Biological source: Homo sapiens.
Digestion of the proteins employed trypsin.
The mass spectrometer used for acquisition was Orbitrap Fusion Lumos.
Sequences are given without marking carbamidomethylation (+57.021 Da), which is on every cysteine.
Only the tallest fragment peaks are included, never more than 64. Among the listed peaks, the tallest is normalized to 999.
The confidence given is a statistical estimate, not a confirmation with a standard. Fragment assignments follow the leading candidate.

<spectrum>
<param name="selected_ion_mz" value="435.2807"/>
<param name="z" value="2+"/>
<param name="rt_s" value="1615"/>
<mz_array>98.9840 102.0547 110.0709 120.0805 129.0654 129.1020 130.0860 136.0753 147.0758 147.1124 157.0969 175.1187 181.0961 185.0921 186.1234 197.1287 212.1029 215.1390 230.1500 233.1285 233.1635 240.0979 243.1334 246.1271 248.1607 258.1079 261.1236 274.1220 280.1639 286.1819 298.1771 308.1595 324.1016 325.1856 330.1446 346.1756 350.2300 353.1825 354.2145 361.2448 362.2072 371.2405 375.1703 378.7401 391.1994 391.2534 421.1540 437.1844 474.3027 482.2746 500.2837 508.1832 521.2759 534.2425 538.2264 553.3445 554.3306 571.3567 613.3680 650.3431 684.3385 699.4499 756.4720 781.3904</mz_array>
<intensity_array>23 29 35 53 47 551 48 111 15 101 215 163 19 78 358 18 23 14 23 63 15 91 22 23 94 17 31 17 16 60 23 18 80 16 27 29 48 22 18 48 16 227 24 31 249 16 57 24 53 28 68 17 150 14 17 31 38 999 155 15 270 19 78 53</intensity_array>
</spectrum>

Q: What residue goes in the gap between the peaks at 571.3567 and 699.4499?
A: The residue mass of lysine (K) is 128.0950, which matches the gap of 128.0932.

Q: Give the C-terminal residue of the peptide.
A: Residue: arginine (R).

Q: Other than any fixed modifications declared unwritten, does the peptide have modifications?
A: No modifications to list.

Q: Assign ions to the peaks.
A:
175.12 y1 +R
474.30 y4 +SLV
571.36 y5 +P
286.18 y5^2
699.45 y6 +K
350.23 y6^2
756.47 y7 +G
378.74 y7^2
553.34 y5-18
554.33 y5-17
280.16 internal-PSL-18
298.18 internal-PSL

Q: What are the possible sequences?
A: LGKPSLVR
Estimated confidence: 99%
Could also be: none

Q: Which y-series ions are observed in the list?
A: y1, y4, y5, y6 and y7.

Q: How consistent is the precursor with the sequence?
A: By calculation the m/z is 435.2820, which means an error of -3.0 ppm.

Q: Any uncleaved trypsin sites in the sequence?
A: No site was missed.